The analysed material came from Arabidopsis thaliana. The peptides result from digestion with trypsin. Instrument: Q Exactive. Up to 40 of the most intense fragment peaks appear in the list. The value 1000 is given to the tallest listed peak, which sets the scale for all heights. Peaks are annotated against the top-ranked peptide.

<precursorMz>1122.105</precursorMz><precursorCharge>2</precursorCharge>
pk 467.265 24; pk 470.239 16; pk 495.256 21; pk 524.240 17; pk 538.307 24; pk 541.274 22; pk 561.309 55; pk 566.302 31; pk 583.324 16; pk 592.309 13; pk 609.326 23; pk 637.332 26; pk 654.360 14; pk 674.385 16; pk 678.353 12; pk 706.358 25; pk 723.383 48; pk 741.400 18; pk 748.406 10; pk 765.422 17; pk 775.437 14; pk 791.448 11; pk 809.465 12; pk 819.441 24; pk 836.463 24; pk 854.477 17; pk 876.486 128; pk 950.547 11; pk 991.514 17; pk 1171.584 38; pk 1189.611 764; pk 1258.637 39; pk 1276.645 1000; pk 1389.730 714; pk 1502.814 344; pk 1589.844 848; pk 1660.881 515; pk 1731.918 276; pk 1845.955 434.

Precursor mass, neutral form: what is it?
The neutral mass is 2242.195 Da, from (m/z − 1.00728) × 2.

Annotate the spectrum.
495.256 is b5-17, 561.309 is y5, 566.302 is b6-17, 583.324 is b6, 637.332 is b7-17, 654.360 is b7, 674.385 is y6, 723.383 is b8-18, 741.400 is b8, 775.437 is y7, 836.463 is b9-18, 854.477 is b9, 876.486 is y8, 991.514 is y9, 1189.611 is y11, 1258.637 is y12-18, 1276.645 is y12, 1389.730 is y13, 1502.814 is y14, 1589.844 is y15, 1660.881 is y16, 1731.918 is y17, 1845.955 is y18

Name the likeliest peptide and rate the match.
LNGINAASLLSPTDTTLGSIER 0.99

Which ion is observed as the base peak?
The peak at m/z 1276.645 comes from y12, that is, the last 12 residues (SPTDTTLGSIER), charge 1+.